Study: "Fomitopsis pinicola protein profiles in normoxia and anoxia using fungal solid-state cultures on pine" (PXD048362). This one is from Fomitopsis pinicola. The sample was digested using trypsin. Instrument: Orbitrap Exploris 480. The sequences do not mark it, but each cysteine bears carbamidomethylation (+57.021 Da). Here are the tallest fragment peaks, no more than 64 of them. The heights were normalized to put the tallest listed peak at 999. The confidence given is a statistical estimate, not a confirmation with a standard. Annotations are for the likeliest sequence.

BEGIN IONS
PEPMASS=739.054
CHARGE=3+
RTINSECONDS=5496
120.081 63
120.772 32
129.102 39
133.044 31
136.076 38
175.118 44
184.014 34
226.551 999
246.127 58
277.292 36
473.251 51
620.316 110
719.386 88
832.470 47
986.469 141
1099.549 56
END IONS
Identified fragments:
imm. F	120.081
imm. Y	136.076
y(1)	175.118
y(4)	473.251
y(5)	620.316
y(6)	719.386
y(7)	832.470
b(9)	986.469
b(10)	1099.549
Peptide candidates:
  HLYSLEAGDIVNALVFSPNR (confidence 0.90)
Formula: C100H155N27O30
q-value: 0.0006
Stretches of unproven order: H1-D9, V11-A13, S17-N19